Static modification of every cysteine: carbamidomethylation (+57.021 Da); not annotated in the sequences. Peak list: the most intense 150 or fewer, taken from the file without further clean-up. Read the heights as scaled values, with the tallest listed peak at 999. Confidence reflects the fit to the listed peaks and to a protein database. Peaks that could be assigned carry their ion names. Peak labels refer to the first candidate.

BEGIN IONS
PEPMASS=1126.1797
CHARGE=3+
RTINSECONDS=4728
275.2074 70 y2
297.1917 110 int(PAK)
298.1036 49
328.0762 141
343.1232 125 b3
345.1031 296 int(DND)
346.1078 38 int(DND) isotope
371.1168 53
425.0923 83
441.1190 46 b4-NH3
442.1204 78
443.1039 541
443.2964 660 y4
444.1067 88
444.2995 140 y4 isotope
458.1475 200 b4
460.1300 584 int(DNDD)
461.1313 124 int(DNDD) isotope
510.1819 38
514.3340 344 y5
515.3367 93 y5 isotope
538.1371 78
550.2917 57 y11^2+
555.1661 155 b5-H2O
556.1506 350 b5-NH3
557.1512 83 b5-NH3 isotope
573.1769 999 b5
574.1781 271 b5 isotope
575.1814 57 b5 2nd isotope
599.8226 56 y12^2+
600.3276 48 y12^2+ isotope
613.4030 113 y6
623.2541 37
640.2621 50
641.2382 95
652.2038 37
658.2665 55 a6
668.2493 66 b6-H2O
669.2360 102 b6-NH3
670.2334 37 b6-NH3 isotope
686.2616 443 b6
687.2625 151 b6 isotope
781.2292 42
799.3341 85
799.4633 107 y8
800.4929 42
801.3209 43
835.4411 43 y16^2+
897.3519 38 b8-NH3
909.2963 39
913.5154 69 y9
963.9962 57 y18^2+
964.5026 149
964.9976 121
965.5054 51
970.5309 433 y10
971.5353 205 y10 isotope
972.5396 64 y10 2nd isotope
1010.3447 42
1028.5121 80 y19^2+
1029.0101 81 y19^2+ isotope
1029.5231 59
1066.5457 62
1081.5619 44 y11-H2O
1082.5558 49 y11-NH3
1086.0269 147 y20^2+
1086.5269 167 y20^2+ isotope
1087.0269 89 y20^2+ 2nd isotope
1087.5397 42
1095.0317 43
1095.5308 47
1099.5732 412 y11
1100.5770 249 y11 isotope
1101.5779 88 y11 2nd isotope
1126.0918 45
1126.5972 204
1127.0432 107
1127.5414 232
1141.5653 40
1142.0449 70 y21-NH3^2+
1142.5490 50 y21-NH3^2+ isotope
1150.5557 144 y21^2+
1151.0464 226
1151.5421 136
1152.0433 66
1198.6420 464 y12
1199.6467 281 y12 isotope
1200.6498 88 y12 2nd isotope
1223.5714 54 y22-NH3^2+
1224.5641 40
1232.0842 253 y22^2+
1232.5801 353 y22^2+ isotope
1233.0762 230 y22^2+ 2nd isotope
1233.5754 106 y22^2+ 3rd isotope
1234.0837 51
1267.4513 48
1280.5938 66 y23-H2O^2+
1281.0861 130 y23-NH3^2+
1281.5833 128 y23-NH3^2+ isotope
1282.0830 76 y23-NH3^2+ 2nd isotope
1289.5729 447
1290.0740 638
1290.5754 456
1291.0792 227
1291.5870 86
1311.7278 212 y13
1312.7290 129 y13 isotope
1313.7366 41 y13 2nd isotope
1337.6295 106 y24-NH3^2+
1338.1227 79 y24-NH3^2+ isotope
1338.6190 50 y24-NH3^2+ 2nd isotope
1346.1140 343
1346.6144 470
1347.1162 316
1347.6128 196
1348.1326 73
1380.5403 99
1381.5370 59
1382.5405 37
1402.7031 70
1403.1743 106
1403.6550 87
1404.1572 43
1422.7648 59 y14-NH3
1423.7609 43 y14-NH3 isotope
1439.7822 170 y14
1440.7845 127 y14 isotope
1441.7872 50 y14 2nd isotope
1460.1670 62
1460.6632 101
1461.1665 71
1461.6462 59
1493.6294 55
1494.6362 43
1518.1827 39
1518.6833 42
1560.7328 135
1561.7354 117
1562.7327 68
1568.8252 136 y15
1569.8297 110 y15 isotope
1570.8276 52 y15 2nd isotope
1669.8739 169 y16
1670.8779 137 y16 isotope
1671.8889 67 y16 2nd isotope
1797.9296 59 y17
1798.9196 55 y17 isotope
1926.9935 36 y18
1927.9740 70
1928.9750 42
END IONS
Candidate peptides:
#1 [Acetyl]-ADNDDLLDYEDEEQTEQIVEGNGEVAPAKK	firm
Formula: C141H218N36O60
Calculated monoisotopic mass: 3375.5114 Da
Precursor mass error: +1.7 ppm
Matched intensity: 61%
Bond coverage: 23 of 29
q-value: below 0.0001
From protein: RNA helicase (100113749, A0A7M7QR09)
Protein's organism: Nasonia vitripennis
Order taken from the database: A1-N3, L7-D8, G23-E24, P27-A28

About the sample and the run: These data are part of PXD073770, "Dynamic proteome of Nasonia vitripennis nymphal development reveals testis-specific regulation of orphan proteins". Species sampled: Nasonia vitripennis. Digestion of the proteins employed trypsin. Mass spectrometer: Q Exactive HF.